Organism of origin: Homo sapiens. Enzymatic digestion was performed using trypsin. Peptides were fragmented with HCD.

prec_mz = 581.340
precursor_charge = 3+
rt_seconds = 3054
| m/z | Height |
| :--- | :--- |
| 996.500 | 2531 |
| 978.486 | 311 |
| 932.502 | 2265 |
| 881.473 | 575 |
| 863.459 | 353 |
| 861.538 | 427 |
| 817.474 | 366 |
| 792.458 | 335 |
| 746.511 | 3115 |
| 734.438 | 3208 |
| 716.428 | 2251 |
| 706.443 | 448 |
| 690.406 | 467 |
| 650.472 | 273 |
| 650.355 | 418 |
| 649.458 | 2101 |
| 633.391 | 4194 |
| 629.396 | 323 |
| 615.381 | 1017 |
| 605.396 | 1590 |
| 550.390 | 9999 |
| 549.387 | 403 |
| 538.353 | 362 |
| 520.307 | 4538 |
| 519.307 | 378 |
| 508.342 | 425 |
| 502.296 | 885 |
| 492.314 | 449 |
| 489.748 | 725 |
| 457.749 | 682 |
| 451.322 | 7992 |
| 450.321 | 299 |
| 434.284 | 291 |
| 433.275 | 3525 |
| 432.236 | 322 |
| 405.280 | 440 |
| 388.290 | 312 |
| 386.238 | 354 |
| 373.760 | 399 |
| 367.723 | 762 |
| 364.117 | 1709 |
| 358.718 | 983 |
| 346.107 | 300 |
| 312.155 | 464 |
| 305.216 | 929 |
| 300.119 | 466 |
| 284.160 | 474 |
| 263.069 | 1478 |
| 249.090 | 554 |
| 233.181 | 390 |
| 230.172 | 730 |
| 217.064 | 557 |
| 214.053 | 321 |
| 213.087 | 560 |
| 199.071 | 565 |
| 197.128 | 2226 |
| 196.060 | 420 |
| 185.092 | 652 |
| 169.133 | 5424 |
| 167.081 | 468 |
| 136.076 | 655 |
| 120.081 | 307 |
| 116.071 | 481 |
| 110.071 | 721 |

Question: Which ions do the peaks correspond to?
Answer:
- y1 +K[+304.2071], 451.322
- y2 +V, 550.390
- y3 +V, 649.458
- y4 +P, 746.511
- y4^2, 373.760
- y5 +D, 861.538
- b1 +[+304.2071]-Q, 433.275
- b2 +S, 520.307
- b3 +L, 633.391
- b4 +T, 734.438
- b5 +M[+15.9949], 881.473
- b6 +D, 996.500
- b2-H2O, 502.296
- b3-H2O, 615.381
- b4-H2O, 716.428
- b5-CH4SO, 817.474
- b5-H2O, 863.459
- b6-CH4SO, 932.502
- b6-H2O, 978.486
- a1, 405.280
- a2, 492.314
- a3, 605.396
- a4, 706.443
- PV-CO internal, 169.133
- DP-CO internal, 185.092
- PV internal, 197.128
- DP internal, 213.087
- TM[+15.9949] internal, 249.090
- M[+15.9949]D internal, 263.069
- DPV internal, 312.155
- TM[+15.9949]D-H2O internal, 346.107
- TM[+15.9949]D internal, 364.117
- tag ion, 305.216

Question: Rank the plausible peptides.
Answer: [+304.2071]-QSLTM[+15.9949]DPVVK[+304.2071]
Match confidence: 0.99

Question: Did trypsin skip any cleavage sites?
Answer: Zero.

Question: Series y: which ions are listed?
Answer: y1, y2, y3, y4 and y5.

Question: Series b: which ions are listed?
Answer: b1, b2, b3, b4, b5 and b6.

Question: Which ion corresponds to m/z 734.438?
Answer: It is b4 at m/z 734.438: the first 4 residues (QSLT), charge 1+.